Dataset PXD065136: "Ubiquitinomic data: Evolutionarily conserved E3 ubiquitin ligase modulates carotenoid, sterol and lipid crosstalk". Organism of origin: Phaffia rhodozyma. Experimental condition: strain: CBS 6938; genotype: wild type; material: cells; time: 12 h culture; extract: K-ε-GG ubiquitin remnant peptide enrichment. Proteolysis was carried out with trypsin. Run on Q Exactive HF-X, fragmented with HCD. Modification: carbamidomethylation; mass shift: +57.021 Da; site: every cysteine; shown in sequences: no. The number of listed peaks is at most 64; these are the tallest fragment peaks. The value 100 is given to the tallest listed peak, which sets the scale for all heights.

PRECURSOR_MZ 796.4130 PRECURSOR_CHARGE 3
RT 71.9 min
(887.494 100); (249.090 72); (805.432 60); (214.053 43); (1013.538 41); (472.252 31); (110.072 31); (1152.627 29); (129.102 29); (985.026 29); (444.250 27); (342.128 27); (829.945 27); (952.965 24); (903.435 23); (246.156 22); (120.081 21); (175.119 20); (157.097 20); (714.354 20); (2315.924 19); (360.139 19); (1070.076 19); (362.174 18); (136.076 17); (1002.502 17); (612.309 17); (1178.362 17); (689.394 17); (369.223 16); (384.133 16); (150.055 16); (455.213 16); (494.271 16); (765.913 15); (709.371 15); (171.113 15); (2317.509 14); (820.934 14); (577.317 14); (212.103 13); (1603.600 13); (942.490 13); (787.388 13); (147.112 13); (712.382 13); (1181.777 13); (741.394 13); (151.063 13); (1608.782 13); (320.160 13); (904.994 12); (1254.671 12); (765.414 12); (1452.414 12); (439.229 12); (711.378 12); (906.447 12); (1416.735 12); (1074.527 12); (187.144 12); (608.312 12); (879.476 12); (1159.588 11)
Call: TM[+15.9949]LGPNVQ[+0.9840]IYTPIHPVHPEAR
How sure: fairly high
Calculated monoisotopic mass: 2386.2104 Da
Intensity explained: 37%
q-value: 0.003
Measured neutral mass: 2386.217 Da
Order taken from the database: T1-M2, P5-N6, Y10-T11, P12-I13, P15-H17, P18-E19
Explained peaks:
(887.494 100) unknown; (249.090 72) b2; (805.432 60) y7; (214.053 43) unknown; (1013.538 41) y18^2+; (472.252 31) y4; (110.072 31) imm. H; (1152.627 29) y10; (129.102 29) unknown; (985.026 29) y17^2+; (444.250 27) unknown; (342.128 27) unknown; (829.945 27) y14^2+; (952.965 24) unknown; (903.435 23) unknown; (246.156 22) y2; (120.081 21) unknown; (175.119 20) y1; (157.097 20) unknown; (714.354 20) unknown; (2315.924 19) unknown; (360.139 19) unknown; (1070.076 19) y19^2+; (362.174 18) b3; (136.076 17) imm. Y; (1002.502 17) unknown; (612.309 17) unknown; (1178.362 17) unknown; (689.394 17) unknown; (369.223 16) unknown; (384.133 16) unknown; (150.055 16) unknown; (455.213 16) unknown; (494.271 16) unknown; (765.913 15) y13^2+ M+1; (709.371 15) unknown; (171.113 15) unknown; (2317.509 14) unknown; (820.934 14) y14-H2O^2+; (577.317 14) unknown; (212.103 13) unknown; (1603.600 13) unknown; (942.490 13) y8; (787.388 13) unknown; (147.112 13) unknown; (712.382 13) unknown; (1181.777 13) unknown; (741.394 13) unknown; (151.063 13) unknown; (1608.782 13) unknown; (320.160 13) unknown; (904.994 12) unknown; (1254.671 12) unknown; (765.414 12) y13^2+; (1452.414 12) unknown; (439.229 12) unknown; (711.378 12) unknown; (906.447 12) unknown; (1416.735 12) y12; (1074.527 12) unknown; (187.144 12) unknown; (608.312 12) unknown; (879.476 12) y15^2+; (1159.588 11) unknown